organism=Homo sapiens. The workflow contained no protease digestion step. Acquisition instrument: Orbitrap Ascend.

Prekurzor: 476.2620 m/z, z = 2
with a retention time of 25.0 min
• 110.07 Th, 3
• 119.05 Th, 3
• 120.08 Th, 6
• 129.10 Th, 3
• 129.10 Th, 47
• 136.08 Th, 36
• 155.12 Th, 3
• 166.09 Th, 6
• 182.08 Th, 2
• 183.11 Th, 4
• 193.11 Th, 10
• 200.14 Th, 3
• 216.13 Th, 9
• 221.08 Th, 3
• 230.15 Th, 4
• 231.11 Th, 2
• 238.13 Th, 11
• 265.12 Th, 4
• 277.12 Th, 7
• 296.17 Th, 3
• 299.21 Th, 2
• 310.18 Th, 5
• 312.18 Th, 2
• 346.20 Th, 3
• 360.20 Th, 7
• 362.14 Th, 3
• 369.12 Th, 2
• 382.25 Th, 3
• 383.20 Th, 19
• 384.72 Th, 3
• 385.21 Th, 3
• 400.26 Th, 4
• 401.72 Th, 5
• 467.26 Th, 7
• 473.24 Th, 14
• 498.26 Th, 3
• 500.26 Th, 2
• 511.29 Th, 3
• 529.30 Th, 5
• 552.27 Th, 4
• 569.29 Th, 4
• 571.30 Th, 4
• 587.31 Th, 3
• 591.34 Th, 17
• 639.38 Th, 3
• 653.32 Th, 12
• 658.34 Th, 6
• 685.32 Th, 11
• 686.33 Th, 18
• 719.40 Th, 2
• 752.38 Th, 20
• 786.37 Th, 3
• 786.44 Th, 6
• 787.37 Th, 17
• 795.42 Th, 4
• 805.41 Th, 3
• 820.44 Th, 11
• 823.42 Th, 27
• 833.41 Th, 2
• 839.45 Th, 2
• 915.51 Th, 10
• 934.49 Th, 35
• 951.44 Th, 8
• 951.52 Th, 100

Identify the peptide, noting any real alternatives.
1. KAVTKEEF, firm

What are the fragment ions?
120.08	imm. F
166.09	y1
183.11	b2-NH3
200.14	b2
277.12	y2-H2O
299.21	b3
382.25	b4-H2O
384.72	b7-H2O 2+
385.21	b7-NH3 2+
400.26	b4
467.26	precursor-H2O 2+
552.27	y4
639.38	b6-H2O
653.32	y5
752.38	y6
786.44	b7
805.41	y7-H2O
823.42	y7
951.52	precursor

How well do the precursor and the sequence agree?
Error +2.3 ppm vs. calculated m/z 476.2609.

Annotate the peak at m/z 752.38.
At m/z 752.38 the ion is y6, which denotes the last 6 residues (VTKEEF), charge 1+.

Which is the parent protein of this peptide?
Small ribosomal subunit protein uS2B (RPSA2, A0A8I5KQE6), residues 220 to 227 (other genes whose proteins hold it: 1).